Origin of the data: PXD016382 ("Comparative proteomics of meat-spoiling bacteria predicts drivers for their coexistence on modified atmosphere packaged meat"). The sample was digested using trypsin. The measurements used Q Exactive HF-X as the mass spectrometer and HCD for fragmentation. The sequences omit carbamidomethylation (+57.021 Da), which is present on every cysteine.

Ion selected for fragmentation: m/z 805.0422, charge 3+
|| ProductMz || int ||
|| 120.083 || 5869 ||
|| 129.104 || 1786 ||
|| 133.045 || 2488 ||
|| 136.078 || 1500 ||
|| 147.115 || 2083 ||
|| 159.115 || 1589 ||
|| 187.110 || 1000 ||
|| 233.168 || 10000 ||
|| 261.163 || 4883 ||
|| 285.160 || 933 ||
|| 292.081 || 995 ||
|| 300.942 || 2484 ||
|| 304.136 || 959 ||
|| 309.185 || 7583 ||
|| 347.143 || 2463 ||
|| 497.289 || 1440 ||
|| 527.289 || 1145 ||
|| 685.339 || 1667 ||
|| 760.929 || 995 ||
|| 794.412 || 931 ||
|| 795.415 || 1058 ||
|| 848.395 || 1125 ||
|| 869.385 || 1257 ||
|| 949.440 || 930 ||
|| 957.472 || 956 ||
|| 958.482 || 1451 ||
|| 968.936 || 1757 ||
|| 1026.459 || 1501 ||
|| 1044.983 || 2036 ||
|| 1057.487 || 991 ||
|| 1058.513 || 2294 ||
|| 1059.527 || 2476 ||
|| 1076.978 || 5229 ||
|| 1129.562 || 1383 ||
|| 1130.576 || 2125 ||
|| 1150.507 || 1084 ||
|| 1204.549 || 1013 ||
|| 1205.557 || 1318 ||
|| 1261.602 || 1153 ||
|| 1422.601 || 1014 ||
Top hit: IFTDSLADKGEDGDTYYDM[Oxidation]IK (90%)
Modifications: oxidation on M19
Molecular formula: C105H157N23O40S
Calculated mass: 2412.0679 Da
Precursor mass error: +15.3 ppm
Backbone bonds with an ion: 9 of 20
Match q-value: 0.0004
Protein's organism: Carnobacterium maltaromaticum
Neutral mass: 2412.105 Da
Residues whose order the peaks leave open: S5-K9, G10-D14, Y17-I20
Fragment assignments: 147.115 y1+, 685.339 y5+, 848.395 y6+, 949.440 y7+, 1422.601 y12+, 968.936 y17++, 1026.459 y18++, 1076.978 y19++, 1150.507 y20++, 261.163 b2+, 129.104 y1-H2O+, 1044.983 y19-CH4SO++, 233.168 a2+, 120.083 Imm-F, 136.078 Imm-Y